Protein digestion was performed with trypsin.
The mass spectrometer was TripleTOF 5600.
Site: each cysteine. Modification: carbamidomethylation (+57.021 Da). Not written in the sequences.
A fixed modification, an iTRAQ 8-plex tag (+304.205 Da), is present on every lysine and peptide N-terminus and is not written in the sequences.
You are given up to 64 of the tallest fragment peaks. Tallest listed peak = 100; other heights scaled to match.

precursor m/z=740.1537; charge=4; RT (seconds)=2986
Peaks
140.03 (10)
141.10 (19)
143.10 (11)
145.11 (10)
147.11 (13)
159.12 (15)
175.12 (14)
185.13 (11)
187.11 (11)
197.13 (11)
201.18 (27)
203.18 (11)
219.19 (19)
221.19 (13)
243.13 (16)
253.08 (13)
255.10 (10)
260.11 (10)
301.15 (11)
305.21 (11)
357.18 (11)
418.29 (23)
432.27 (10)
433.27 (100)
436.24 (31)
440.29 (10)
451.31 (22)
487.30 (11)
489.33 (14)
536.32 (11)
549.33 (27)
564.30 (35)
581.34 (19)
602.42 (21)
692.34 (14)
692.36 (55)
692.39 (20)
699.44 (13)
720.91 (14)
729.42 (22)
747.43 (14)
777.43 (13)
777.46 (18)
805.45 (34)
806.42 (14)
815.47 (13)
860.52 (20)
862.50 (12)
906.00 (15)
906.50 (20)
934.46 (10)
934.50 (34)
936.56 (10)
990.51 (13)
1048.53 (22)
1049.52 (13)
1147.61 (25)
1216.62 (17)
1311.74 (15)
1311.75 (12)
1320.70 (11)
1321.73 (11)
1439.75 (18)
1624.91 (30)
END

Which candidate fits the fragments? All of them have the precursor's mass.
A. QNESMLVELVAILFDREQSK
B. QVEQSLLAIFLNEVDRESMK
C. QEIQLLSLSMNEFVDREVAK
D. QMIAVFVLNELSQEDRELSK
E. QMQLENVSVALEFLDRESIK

E: QMQLENVSVALEFLDRESIK. A count of matched b and y ions gives 2 for A, 2 for B, 2 for C, 3 for D and 14 for E.

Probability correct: 0.99
Peak annotations:
451.31 → y1 +K
936.56 → y5
1311.75 → y8 +FLD
720.91 → y9++ +E
777.46 → y10++ +L
1624.91 → y11 +A
862.50 → y12++ +V
906.00 → y13++ +S
433.27 → b1 +Q
564.30 → b2 +M
692.36 → b3 +Q
805.45 → b4 +L
934.50 → b5 +E
1048.53 → b6 +N
1147.61 → b7 +V
1216.62 → b8-H2O
536.32 → a2
301.15 → internal-NVS
906.50 → y13++ M+1